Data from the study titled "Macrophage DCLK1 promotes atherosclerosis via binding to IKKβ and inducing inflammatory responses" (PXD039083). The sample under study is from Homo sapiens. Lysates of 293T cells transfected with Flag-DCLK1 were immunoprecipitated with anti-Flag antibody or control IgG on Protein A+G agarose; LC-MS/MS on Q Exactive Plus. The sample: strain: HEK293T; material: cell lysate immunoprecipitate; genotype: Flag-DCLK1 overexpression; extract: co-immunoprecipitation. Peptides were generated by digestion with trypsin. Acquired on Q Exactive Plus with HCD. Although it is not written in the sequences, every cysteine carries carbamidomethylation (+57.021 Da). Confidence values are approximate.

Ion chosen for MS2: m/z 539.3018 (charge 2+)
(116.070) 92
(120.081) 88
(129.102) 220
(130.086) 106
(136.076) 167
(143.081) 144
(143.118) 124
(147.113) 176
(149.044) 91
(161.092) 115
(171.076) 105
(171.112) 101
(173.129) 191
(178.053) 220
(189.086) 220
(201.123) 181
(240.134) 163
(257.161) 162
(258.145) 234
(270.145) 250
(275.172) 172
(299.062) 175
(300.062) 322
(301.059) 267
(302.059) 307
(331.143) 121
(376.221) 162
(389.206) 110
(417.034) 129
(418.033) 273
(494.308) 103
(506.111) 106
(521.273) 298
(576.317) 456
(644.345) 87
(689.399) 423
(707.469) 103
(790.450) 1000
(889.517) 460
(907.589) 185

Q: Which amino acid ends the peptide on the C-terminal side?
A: Residue: lysine (K).

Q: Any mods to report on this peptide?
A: No, nothing to report.

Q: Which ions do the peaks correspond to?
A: [(147.113, "y1 +K"), (576.317, "y5"), (689.399, "y6 +L"), (790.450, "y7 +T"), (889.517, "y8 +V"), (189.086, "b2 +ST"), (389.206, "b4 +VT"), (129.102, "y1-H2O"), (130.086, "y1-NH3"), (171.076, "b2-H2O"), (270.145, "b3-H2O"), (161.092, "a2"), (143.118, "int LG-CO"), (171.112, "int LG"), (173.129, "int TV-CO"), (201.123, "int TV"), (331.143, "int LGC")]

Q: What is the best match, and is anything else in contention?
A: {"STVTLGCLVK": "99%"}

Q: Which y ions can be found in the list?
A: y1, y5, y6, y7 and y8.

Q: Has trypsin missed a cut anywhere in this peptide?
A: No.